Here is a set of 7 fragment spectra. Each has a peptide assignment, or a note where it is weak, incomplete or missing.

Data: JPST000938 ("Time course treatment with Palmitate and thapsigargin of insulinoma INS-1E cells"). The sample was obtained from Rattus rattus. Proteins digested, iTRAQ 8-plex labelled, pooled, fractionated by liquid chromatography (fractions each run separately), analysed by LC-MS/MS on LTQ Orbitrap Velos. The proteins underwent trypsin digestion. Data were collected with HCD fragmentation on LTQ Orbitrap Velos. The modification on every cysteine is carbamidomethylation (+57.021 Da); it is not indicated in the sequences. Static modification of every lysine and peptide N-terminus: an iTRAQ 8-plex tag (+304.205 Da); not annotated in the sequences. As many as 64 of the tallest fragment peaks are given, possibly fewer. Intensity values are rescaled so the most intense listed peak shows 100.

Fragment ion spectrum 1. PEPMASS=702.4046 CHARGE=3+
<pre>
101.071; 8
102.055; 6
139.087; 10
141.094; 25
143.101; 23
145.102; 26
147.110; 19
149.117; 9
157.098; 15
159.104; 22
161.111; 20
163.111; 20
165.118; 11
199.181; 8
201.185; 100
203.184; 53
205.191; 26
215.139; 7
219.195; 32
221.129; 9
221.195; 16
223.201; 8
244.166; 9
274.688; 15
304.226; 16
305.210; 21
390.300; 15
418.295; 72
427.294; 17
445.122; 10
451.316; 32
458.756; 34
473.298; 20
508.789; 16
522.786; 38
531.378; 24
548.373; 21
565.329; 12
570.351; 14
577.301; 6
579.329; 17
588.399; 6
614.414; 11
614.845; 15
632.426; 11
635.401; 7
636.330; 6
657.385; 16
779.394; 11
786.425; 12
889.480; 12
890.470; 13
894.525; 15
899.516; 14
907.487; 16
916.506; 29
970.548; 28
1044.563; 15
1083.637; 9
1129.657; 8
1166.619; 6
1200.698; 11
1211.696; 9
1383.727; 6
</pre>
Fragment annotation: no ion series assigned
Leading candidate: not identified

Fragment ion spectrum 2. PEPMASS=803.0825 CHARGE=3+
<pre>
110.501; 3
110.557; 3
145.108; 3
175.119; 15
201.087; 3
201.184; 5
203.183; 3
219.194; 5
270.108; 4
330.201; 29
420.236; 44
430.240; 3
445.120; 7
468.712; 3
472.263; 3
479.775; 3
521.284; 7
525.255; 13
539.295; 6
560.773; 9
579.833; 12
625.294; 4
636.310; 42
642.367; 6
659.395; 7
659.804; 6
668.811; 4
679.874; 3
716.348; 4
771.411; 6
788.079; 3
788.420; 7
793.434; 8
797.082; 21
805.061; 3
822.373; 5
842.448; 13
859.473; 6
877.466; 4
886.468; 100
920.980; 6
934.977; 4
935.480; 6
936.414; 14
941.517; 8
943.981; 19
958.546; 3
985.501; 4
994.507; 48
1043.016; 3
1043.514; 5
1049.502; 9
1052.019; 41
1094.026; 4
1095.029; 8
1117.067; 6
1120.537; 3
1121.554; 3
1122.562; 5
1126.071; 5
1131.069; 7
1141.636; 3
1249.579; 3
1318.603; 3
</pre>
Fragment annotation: y_1 at 175.12, y_6 at 659.40, y_6^2 at 330.20, y_8 at 859.47, y_8^2 at 430.24, y_9 at 958.55, y_9^2 at 479.78, y_11^2 at 579.83, y_13^2 at 679.87, y_15^2 at 793.43, y_17^2 at 886.47, y_18^2 at 943.98, y_19^2 at 994.51, b_1 at 420.24, b_2 at 521.28, b_3 at 636.31, b_5 at 822.37, b_6 at 936.41, b_7 at 1049.50, b_8 at 1120.54, b_9 at 1249.58, b_19^2 at 1117.07, y_4-NH3 at 472.26, y_6-NH3 at 642.37, y_7-NH3 at 771.41, y_8-NH3 at 842.45, y_9-NH3 at 941.52, y_11-NH3 at 1141.64, y_17-H2O^2 at 877.47, y_18-H2O^2 at 934.98, y_18-NH3^2 at 935.48, y_19-H2O^2 at 985.50, b_10-H2O at 1318.60, precursor-H2O^3 at 797.08, int(AE) at 201.09, b_8 iso1 at 1121.55
Leading candidate: DTN(+0.98)GENIAESLVAEGLASRR
Estimated probability: 99%
Modifications: deamidation on N3
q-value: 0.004
Protein match: Staphylococcal nuclease domain-containing protein 1 (Snd1, Q66X93)

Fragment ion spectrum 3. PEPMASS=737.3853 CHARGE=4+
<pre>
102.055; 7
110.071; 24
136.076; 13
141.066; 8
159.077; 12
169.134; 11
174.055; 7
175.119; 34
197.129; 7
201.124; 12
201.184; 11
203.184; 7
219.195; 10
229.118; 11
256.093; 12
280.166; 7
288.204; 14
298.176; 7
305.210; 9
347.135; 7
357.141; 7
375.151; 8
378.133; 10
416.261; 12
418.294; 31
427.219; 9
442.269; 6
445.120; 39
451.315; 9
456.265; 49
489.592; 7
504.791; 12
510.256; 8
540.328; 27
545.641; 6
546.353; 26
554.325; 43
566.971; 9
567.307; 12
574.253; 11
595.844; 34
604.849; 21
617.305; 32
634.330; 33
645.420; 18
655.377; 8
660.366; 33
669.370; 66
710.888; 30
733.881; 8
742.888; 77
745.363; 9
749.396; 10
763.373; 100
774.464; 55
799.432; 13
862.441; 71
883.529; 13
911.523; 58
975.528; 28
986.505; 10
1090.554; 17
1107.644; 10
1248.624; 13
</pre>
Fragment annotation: y_1 at 175.12, y_2 at 288.20, y_3 at 416.26, y_4 at 634.33, y_5 at 763.37, y_6 at 862.44, y_7 at 975.53, y_8 at 1090.55, y_10 at 1248.62, b_1 at 418.29, b_2 at 546.35, b_3 at 645.42, b_4 at 774.46, b_5 at 911.52, b_5^2 at 456.27, b_6^2 at 504.79, b_7 at 1107.64, b_7^2 at 554.33, b_8^2 at 604.85, b_9^2 at 669.37, b_10^2 at 742.89, b_11^2 at 799.43, b_15^2 at 986.51, y_4-NH3 at 617.31, y_5-H2O at 745.36, b_8-H2O^2 at 595.84, b_9-H2O^2 at 660.37, b_10-H2O^2 at 733.88, a_5 at 883.53, int(TG-H2O) at 141.07, int(TG) at 159.08, int(PV-CO) at 169.13, int(PV) at 197.13, int(VT) at 201.12, int(VE) at 229.12, int(PVT-H2O) at 280.17, int(PVT) at 298.18, int(W(+31.99)Q) at 347.14, int(TGTD) at 375.15, int(TEM(+15.99)) at 378.13, int(PVTE) at 427.22, int(PVTEM(+15.99)) at 574.25, Imm-E at 102.06, Imm-H at 110.07, whole tag at 305.21
Leading candidate: LQVEHPVTEM(+15.99)ITGTDLVEW(+31.99)QLR
Estimated probability: 90%
Modifications: oxidation on M10 and dioxidation on W19
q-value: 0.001
Protein match: Methylcrotonoyl-CoA carboxylase subunit alpha, mitochondrial (Mccc1, Q5I0C3)

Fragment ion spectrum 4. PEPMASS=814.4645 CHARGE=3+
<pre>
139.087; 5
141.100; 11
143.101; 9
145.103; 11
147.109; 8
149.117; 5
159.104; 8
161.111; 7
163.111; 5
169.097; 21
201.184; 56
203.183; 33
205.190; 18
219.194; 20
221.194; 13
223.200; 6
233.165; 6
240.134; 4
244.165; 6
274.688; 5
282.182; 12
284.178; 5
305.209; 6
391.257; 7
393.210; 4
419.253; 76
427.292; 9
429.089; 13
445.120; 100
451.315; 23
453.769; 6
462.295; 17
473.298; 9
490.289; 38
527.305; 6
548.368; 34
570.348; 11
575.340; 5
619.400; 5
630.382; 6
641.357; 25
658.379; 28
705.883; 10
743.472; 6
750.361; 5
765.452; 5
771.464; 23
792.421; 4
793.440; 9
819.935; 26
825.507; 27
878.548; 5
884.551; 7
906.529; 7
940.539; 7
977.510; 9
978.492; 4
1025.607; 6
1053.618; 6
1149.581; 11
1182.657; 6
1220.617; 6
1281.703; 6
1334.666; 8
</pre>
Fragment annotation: no ion series assigned
Leading candidate: no peptide assigned

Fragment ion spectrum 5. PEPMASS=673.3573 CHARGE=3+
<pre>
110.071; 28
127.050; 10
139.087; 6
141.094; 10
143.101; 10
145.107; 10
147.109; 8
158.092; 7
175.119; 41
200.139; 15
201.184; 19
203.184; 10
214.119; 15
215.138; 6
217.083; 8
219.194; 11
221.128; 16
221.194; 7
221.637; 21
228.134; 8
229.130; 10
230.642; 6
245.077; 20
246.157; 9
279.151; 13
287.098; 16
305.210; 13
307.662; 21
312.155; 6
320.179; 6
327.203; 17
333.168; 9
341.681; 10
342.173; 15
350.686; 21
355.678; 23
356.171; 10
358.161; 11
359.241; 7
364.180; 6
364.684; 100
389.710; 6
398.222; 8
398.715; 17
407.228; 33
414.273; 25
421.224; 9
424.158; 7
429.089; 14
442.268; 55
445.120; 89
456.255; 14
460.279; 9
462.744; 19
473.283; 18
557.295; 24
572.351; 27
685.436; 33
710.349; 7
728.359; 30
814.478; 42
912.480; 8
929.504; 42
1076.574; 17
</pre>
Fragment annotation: y_1 at 175.12, y_2 at 246.16, y_3 at 359.24, y_4 at 473.28, y_5 at 572.35, y_6 at 685.44, y_7 at 814.48, y_8 at 929.50, y_9 at 1076.57, b_1 at 442.27, b_1^2 at 221.64, b_2 at 557.30, b_2^2 at 279.15, b_3^2 at 307.66, b_4 at 728.36, b_4^2 at 364.68, b_5^2 at 421.22, y_1-NH3 at 158.09, y_2-NH3 at 229.13, y_4-NH3 at 456.26, y_8-NH3 at 912.48, b_4-H2O at 710.35, b_4-H2O^2 at 355.68, b_4-NH3^2 at 356.17, b_6-H2O^2 at 462.74, a_1 at 414.27, int(NI-CO) at 200.14, int(VN) at 214.12, int(IT) at 215.14, int(DE-CO) at 217.08, int(NI) at 228.13, int(DE) at 245.08, int(N(+0.98)GN) at 287.10, int(IVN) at 327.20, int(DEI) at 358.16, Imm-H at 110.07, whole tag at 305.21
Leading candidate: HN(+0.98)GNITFDEIVNIAR
Estimated probability: 99%
Modifications: deamidation on N2
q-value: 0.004

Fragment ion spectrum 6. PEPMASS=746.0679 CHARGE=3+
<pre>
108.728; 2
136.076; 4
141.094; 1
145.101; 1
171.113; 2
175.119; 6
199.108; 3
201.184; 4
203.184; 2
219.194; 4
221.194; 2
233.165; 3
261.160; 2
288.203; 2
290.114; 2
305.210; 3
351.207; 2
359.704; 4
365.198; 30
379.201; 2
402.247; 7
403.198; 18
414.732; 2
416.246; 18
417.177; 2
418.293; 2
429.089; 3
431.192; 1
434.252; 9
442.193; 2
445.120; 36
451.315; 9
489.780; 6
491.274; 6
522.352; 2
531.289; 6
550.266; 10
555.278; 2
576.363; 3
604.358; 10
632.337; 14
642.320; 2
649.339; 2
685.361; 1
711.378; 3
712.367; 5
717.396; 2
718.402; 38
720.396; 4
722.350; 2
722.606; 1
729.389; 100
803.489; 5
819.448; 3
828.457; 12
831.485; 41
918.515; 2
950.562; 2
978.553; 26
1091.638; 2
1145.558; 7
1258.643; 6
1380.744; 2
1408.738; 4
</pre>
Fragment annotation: y_1 at 175.12, y_2 at 288.20, y_3 at 402.25, y_4 at 531.29, y_5 at 632.34, y_6 at 729.39, y_6^2 at 365.20, y_7 at 828.46, y_7^2 at 414.73, y_10 at 1145.56, y_11 at 1258.64, b_1 at 434.25, b_2 at 491.27, b_3 at 604.36, b_4 at 718.40, b_5 at 831.49, b_6 at 978.55, b_7 at 1091.64, b_10 at 1408.74, y_6-H2O at 711.38, y_6-NH3 at 712.37, a_3 at 576.36, a_5 at 803.49, a_6 at 950.56, a_10 at 1380.74, int(GI) at 171.11, int(PT) at 199.11, int(IF-CO) at 233.17, int(IF) at 261.16, int(D(-18.01)GYV) at 417.18, int(LD(-18.01)GY) at 431.19, int(PTEN) at 442.19, int(PTENL) at 555.28, Imm-Y at 136.08, whole tag at 305.21
Leading candidate: EGINIFLD(-18.01)GYVPTENLR
Estimated probability: 85%
Modifications: dehydration on D8
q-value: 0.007
Protein match: ATP-binding cassette sub-family E member 1 (Abce1, A6IYH8)

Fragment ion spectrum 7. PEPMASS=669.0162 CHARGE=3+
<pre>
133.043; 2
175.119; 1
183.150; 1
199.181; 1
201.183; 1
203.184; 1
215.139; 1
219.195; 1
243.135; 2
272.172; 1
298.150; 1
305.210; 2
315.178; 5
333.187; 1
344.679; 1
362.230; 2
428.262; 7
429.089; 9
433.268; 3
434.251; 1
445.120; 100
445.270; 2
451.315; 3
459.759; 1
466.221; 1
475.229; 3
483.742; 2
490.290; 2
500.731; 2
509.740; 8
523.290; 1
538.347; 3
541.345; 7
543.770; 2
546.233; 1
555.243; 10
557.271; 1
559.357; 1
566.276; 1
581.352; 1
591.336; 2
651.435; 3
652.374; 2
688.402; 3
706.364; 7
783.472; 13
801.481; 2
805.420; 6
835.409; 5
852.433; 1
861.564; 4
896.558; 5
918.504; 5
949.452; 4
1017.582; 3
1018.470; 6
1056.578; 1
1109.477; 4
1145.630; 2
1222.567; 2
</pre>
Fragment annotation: no ion series assigned
Leading candidate: unknown